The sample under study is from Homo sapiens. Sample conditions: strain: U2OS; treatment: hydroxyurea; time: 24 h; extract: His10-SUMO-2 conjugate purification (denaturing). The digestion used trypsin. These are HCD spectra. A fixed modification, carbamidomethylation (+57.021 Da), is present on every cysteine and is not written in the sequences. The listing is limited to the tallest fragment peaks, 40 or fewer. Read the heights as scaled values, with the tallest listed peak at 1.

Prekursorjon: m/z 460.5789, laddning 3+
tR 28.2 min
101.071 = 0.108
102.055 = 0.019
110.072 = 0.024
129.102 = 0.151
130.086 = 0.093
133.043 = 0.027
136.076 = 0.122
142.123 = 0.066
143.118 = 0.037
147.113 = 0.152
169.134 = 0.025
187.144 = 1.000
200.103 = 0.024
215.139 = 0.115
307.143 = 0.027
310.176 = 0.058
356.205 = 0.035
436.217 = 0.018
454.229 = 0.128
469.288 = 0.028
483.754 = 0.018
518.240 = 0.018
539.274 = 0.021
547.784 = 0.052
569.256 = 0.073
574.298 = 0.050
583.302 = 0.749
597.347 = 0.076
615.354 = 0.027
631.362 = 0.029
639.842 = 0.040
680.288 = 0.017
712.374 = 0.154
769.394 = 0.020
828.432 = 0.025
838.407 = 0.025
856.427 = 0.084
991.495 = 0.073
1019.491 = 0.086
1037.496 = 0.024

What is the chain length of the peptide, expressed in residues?
A total of 12 residues.

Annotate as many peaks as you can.
* 101.071 = immonium Q
* 129.102 = y1-18
* 130.086 = y1-17
* 136.076 = immonium Y
* 147.113 = y1
* 187.144 = a2
* 200.103 = int(AQ)
* 215.139 = b2
* 310.176 = y2
* 356.205 = int(AQR)
* 436.217 = y4-18
* 454.229 = y4
* 469.288 = int(IAQR)
* 483.754 = y8^2
* 539.274 = y9-17^2
* 547.784 = y9^2
* 569.256 = y5
* 574.298 = y10-18^2
* 583.302 = y10^2
* 639.842 = y11^2
* 680.288 = y6-17

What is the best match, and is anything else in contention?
{"TIAQRIQN(deam)GSYK": 0.90}

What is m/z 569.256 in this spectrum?
That's y5 at m/z 569.256, in other words the last 5 residues (NGSYK), charge 1+.

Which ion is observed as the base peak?
The peak at m/z 187.144 is a2: the first 2 residues (TI), charge 1+, minus CO.